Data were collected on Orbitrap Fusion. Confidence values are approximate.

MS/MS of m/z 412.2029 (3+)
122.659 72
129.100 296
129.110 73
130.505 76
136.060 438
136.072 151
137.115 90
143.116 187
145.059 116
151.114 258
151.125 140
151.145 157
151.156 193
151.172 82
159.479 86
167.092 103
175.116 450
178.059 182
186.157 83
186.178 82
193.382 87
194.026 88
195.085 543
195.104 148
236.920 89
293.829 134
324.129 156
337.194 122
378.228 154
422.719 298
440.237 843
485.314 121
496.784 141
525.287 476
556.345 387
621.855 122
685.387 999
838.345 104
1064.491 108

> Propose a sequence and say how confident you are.
SGIGHEAS[+79.9663]LKR (high)

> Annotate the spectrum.
y1 at 175.12, b2 at 145.06, y4-H3PO4 at 485.31, y5-H3PO4 at 556.35, y6-H3PO4 at 685.39, y8-H3PO4^2 at 440.24, y9-H3PO4^2 at 496.78, y10-H3PO4^2 at 525.29, internal-GH-CO at 167.09, internal-GH at 195.09, internal-GHE at 324.13

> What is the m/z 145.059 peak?
The annotation at m/z 145.059 is b2, which stands for the first 2 residues (SG), charge 1+.

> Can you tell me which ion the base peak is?
The peak at m/z 685.387 belongs to y6-H3PO4, i.e. the last 6 residues (EASLKR), charge 1+ after loss of phosphoric acid.

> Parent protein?
G patch domain-containing protein 11 (GPATCH11, Q8N954), residues 134 to 144.